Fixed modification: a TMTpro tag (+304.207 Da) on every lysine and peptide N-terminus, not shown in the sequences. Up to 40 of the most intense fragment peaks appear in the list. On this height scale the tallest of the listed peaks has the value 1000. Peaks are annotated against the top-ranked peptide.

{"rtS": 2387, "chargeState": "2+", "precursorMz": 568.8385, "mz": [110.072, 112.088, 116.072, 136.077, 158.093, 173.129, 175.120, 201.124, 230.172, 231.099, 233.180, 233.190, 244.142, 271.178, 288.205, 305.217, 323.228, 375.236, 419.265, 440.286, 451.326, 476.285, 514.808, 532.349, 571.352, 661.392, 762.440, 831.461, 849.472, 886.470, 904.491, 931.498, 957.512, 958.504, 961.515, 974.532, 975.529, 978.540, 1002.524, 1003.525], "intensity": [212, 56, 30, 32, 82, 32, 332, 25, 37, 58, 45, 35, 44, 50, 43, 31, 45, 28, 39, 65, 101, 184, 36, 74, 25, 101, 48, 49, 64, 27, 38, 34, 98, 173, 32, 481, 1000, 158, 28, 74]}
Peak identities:
175.120 y1
288.205 y2
375.236 y3
476.285 y4
419.265 b2
532.349 b3
661.392 b4
762.440 b5
849.472 b6
158.093 y1-NH3
271.178 y2-NH3
831.461 b6-H2O
112.088 R-NH3 immonium
305.217 intact tag
First choice: GGLETSLR
Reliability: 0.95
Close rivals: NITESLR (prob. 0.05)
Explained intensity: 28%; Cleavages seen: 6 of 7; Measured neutral mass: 1135.662 Da; Order taken from the database: G1-G2

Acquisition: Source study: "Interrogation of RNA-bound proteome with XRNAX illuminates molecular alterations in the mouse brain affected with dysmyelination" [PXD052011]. The specimen is from Mus musculus. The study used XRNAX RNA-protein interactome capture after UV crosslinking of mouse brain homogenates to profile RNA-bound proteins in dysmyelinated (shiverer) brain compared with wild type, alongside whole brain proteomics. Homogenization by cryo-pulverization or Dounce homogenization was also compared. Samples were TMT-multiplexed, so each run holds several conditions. Conditions of this sample: material: whole brain. Cleaved with trypsin. Spectra from Q Exactive HF-X, fragmentation method HCD.